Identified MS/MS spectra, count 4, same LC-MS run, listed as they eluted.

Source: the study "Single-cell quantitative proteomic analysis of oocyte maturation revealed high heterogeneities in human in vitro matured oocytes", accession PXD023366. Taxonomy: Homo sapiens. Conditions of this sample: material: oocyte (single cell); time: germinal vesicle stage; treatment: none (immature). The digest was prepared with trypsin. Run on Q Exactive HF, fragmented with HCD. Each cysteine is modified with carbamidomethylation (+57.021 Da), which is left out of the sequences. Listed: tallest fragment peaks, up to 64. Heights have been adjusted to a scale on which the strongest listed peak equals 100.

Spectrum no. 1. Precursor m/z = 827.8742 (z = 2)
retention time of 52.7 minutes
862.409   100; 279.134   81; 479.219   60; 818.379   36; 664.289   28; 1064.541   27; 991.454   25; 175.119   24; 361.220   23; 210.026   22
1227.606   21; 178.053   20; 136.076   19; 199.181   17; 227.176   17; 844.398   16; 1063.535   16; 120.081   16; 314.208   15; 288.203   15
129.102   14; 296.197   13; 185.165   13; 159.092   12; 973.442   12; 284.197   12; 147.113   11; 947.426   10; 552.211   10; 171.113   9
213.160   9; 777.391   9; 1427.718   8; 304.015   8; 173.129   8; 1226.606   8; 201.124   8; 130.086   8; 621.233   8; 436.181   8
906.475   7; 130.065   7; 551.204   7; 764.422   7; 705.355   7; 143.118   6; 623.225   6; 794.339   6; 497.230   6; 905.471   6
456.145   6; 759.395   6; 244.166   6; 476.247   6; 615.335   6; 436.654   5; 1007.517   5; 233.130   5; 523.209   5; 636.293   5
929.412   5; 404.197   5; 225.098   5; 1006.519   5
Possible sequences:
* AVLVDLEPGTMDSVR, carrying an iron(III) ion in place of three protons (+52.911 Da) at an undetermined site (0.90)
Explained peaks: 143.118 = a2, 171.113 = b2, 175.119 = y1, 284.197 = b3, 361.220 = y3, 476.247 = y4, 523.209 = a5, 551.204 = b5, 636.293 = a6, 664.289 = b6, 844.398 = y8-H2O, 862.409 = y8, 973.442 = y9-H2O, 991.454 = y9

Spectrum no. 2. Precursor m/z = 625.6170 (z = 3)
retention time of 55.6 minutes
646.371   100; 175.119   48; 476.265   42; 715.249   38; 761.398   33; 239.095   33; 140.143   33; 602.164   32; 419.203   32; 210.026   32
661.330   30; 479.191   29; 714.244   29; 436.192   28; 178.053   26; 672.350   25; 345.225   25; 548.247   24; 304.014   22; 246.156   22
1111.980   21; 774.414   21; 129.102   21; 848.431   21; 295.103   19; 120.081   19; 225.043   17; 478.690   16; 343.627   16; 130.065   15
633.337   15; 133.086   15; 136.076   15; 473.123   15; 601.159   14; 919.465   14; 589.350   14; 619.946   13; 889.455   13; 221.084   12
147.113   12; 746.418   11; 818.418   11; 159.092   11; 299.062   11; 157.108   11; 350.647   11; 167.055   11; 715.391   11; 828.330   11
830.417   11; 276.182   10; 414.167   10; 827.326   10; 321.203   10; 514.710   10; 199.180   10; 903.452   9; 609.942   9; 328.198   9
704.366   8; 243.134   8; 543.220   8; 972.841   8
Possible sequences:
* RFDEILEASDGIMVAR and an iron(III) ion in place of three protons (+52.911 Da), position not fixed by the fragments (0.90)
Species: Homo sapiens
Explained peaks: 120.081 = imm(F), 157.108 = y1-H2O, 175.119 = y1, 246.156 = y2, 276.182 = a2, 328.198 = y3-NH3, 345.225 = y3, 414.167 = b6++, 419.203 = b3, 476.265 = y4, 478.690 = b7++, 589.350 = y5, 601.159 = b4, 646.371 = y6, 714.244 = b5, 761.398 = y7, 827.326 = b6, 828.330 = b6 iso1, 830.417 = y8-H2O, 848.431 = y8, 919.465 = y9

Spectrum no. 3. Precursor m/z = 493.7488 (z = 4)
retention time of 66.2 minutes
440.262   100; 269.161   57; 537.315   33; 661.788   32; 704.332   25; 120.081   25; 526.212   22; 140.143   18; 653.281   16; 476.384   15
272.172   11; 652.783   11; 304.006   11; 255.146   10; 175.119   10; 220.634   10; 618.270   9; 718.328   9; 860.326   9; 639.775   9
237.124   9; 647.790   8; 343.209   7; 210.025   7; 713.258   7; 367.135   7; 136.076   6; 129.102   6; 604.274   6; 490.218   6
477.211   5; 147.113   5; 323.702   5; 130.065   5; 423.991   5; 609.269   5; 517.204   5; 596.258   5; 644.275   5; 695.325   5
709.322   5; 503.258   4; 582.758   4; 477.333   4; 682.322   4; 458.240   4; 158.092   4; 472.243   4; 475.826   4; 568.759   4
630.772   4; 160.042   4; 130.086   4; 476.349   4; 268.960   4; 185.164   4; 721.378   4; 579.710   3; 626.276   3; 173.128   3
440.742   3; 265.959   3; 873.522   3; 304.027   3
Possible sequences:
* DNHLLGTFDLTGIPPAPR with a potassium ion in place of a proton (+37.956 Da) (unlocalised) (0.90)
Species: Homo sapiens
Explained peaks: 120.081 = imm(F), 158.092 = y1-NH3, 175.119 = y1, 220.634 = y4++, 255.146 = y2-NH3, 269.161 = y5++, 272.172 = y2, 343.209 = y3, 367.135 = b3, 440.262 = y4, 526.212 = b9++, 537.315 = y5, 582.758 = b10++, 652.783 = b12-H2O++, 653.281 = b12-NH3++, 661.788 = b12++, 718.328 = b13++

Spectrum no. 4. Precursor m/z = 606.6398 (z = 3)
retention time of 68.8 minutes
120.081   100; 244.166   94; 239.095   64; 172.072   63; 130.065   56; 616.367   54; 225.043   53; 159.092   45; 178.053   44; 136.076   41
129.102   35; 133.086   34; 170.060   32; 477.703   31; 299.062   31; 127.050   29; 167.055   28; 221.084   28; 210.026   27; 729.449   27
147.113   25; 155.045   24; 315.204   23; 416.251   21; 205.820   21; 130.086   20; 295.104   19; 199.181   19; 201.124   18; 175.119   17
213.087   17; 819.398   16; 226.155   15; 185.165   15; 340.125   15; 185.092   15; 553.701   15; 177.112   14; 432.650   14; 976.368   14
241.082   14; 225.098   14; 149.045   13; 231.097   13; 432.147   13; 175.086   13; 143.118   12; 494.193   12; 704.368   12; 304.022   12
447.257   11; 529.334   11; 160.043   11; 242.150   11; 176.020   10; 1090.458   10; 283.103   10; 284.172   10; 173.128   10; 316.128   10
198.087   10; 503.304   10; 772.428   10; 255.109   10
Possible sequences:
* GNAGGIQPDLLISLTAPK, carrying an iron(III) ion in place of three protons (+52.911 Da) at an undetermined site (0.90)
Species: Homo sapiens
Explained peaks: 129.102 = y1-H2O, 130.086 = y1-NH3, 147.113 = y1, 155.045 = b2-NH3, 172.072 = b2, 225.098 = b3-H2O, 226.155 = y2-H2O, 244.166 = y2, 283.103 = b4-NH3, 315.204 = y3, 340.125 = b5-NH3, 416.251 = y4, 529.334 = y5, 616.367 = y6, 729.449 = y7, 976.368 = b10